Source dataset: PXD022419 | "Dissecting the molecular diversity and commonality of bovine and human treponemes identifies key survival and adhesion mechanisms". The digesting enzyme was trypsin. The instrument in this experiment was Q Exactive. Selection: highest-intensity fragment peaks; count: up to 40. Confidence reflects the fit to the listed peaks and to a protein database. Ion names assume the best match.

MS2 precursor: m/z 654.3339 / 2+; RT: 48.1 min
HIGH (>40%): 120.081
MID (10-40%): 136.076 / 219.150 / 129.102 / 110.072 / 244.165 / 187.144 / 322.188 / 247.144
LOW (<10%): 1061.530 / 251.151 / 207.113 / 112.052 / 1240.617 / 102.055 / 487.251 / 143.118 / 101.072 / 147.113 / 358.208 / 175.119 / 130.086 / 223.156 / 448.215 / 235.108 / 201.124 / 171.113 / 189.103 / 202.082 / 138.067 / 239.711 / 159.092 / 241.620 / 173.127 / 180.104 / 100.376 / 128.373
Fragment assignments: y1 = 147.113, y2 = 244.165, y3 = 358.208, y4 = 487.251, y9 = 1061.530, b2 = 247.144, y1-H2O = 129.102, y1-NH3 = 130.086, a2 = 219.150, int VA-CO = 143.118, int VA = 171.113, imm E = 102.055, imm F = 120.081
Best candidate: FVAENFLENPK
Confidence in the match: high
Molecular formula: C61H90N14O18
Theoretical neutral mass: 1306.6558 Da
Error: -1.9 ppm
Matched intensity: 59%
Backbone bonds with an ion: 5 of 10
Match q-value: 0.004
Source protein: Uridine phosphorylase (deoD, S6A9A9)
Precursor neutral mass: 1306.653 Da